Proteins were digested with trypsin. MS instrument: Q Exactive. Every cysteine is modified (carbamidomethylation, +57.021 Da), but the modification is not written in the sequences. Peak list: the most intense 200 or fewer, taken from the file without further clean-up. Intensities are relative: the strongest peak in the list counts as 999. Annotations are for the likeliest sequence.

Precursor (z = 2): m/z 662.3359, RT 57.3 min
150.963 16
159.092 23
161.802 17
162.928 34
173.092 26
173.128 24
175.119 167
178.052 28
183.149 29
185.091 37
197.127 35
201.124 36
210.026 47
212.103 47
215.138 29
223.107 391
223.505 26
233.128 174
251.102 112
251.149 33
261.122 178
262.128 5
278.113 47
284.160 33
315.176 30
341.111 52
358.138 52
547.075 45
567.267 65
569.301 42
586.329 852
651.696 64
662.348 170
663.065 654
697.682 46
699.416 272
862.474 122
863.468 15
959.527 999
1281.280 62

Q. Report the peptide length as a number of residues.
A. It has 11 residues.

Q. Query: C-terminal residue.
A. R = arginine.

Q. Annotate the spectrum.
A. 175.119 -> y1 +R; 586.329 -> y5; 699.416 -> y6 +L; 862.474 -> y7 +Y; 959.527 -> y8 +P; 251.102 -> b2 +SY; 569.301 -> y5-NH3; 223.107 -> a2; 185.091 -> int PS; 212.103 -> int NP; 233.128 -> int PY-CO; 261.122 -> int PY; 278.113 -> int YN; 284.160 -> int PSV; 262.128 -> int PY+i

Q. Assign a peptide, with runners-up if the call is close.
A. SYNPYLPSVQR, 0.99

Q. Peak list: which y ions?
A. y1, y5, y6, y7 and y8.

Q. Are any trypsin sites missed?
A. No.